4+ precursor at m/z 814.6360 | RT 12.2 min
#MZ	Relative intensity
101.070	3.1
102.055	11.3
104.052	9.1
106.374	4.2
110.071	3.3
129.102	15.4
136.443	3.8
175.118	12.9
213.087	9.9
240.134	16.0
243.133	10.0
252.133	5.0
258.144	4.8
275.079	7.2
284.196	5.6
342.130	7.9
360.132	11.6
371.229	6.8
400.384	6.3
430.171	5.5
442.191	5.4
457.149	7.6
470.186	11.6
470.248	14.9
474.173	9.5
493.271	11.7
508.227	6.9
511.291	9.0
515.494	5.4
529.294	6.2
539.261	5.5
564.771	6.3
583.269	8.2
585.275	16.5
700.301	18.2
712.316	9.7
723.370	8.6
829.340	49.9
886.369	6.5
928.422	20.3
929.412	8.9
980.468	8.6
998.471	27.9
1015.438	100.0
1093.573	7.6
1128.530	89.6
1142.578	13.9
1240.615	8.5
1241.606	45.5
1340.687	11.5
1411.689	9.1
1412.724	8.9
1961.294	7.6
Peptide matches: {"EKLGTPDEQLEMANC(cam)QAVILSVEDDTGHR": "firm, 99%"}
Theoretical neutral mass: 3254.5184 Da
Precursor mass error: -1.1 ppm
Matched intensity: 81%
Bonds covered: 15 of 28
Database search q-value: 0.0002
Observed mass: 3254.515 Da
Residues whose order the peaks leave open: E1-K2, G4-T5, P6-Q9, L10-E11, M12-A17, T26-H28
Explained peaks:
1015.44  y9
1128.53  y10
829.34  y7
1241.61  y11
998.47  b9
928.42  y8
700.30  y6
585.28  y5
240.13  b2-H2O
470.25  y4
175.12  y1
470.19  int. PDEQ
360.13  int. C(cam)QA
1340.69  y12
102.06  a1
243.13  int. LE
213.09  int. PD
712.32  int. PDEQLE
104.05  imm(M)
511.29  b5-H2O
723.37  b7-H2O
980.47  b9-H2O
1240.62  b11
583.27  int. PDEQL
342.13  int. PDE
1093.57  b10-H2O
275.08  int. NC(cam)
508.23  y9²⁺
371.23  b3
564.77  y10²⁺
529.29  b5
284.20  int. AVI
258.14  b2
110.07  imm(H)
101.07  imm(Q)

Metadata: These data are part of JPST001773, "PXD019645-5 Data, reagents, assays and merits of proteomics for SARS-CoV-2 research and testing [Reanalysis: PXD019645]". Cleaved with trypsin. Measured on Orbitrap Fusion Lumos.